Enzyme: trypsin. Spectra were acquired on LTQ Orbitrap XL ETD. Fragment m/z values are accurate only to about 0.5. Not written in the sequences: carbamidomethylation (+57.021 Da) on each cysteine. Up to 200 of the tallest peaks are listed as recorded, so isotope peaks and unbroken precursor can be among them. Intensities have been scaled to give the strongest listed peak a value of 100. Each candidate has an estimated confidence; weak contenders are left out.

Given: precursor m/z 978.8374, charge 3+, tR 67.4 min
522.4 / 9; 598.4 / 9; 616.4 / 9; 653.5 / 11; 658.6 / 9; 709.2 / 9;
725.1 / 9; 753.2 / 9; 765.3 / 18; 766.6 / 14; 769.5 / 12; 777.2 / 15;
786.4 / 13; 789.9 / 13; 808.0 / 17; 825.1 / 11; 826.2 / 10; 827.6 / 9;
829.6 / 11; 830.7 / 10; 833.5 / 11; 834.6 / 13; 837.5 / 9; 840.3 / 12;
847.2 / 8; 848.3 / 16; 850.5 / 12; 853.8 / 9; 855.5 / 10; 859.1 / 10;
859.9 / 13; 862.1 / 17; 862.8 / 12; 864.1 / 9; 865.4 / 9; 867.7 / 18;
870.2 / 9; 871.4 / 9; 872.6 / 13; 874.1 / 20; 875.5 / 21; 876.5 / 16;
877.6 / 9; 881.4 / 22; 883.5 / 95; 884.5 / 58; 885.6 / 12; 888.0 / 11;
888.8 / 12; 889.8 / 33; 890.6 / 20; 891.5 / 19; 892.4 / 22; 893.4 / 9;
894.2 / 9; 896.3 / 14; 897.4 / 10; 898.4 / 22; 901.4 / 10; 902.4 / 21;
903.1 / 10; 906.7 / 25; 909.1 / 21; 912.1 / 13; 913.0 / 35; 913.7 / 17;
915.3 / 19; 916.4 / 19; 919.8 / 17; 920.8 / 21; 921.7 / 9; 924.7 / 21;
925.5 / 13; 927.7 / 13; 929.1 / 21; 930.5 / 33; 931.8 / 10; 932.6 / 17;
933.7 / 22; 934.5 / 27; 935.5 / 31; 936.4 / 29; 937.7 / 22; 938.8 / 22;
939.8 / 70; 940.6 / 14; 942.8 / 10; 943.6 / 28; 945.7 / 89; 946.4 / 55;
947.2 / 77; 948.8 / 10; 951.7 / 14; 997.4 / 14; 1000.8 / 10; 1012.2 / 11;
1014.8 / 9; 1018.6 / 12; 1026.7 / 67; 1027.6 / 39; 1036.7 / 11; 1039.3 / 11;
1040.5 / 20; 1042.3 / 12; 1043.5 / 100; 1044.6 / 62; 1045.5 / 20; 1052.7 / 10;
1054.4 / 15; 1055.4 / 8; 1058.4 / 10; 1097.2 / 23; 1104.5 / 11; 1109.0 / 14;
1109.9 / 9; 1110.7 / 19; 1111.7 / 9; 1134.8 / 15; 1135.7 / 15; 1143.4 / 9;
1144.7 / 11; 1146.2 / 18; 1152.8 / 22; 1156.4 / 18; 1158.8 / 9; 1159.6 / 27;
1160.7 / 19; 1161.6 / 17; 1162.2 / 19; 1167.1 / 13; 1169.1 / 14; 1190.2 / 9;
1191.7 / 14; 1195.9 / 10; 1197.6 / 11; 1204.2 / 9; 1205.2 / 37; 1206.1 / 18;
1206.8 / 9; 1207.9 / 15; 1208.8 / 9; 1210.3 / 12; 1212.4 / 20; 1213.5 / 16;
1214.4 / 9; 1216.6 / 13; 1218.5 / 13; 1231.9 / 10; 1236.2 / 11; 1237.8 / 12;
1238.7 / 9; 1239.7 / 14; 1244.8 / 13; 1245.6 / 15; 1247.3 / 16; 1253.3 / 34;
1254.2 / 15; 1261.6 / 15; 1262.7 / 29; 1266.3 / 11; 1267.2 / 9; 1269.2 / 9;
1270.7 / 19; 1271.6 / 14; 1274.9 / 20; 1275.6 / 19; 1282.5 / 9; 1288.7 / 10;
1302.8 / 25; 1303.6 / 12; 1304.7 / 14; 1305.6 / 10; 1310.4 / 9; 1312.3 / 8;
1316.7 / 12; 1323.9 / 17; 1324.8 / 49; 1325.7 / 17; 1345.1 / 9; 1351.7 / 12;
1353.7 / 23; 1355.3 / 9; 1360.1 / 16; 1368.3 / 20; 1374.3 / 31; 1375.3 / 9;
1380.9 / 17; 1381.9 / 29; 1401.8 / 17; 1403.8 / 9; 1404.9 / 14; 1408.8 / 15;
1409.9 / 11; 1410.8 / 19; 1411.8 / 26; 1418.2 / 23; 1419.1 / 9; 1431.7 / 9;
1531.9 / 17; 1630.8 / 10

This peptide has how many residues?
27 amino acid residues.

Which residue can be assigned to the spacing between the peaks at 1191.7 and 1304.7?
Measured gap 113.0 versus residue mass 113.1: a match to leucine or isoleucine (L/I).

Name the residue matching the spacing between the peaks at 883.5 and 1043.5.
The match is cysteine (C) with carbamidomethylation: gap 160.0, residue mass 160.0.

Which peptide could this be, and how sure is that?
IHFNPPETVVGIVTCGGICPGLNDVIR, probability 99%

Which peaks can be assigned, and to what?
616.4 y(5) | 766.6 y(14)²⁺ | 786.4 y(7) | 872.6 y(16)²⁺ | 883.5 y(8) | 884.5 y(8) iso1 | 889.8 b(17)²⁺ | 946.4 b(18)²⁺ | 1026.7 b(19)²⁺ | 1043.5 y(9) | 1044.6 y(9) iso1 | 1191.7 b(11) | 1269.2 y(24)²⁺ | 1270.7 y(12) | 1271.6 y(12) iso1 | 1304.7 b(12) | 1305.6 b(12) iso1 | 1380.9 b(26)²⁺ | 1403.8 b(13) | 1630.8 y(15)

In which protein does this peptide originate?
ATP-dependent 6-phosphofructokinase (pfk, Q4E657), residues 89 to 115.

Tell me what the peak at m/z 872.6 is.
m/z 872.6: y(16)²⁺, the last 16 residues (IVTCGGICPGLNDVIR), charge 2+.

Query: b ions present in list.
b11, b12, b13, b17, b18, b19 and b26.

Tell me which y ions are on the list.
y5, y7, y8, y9, y12, y14, y15, y16 and y24.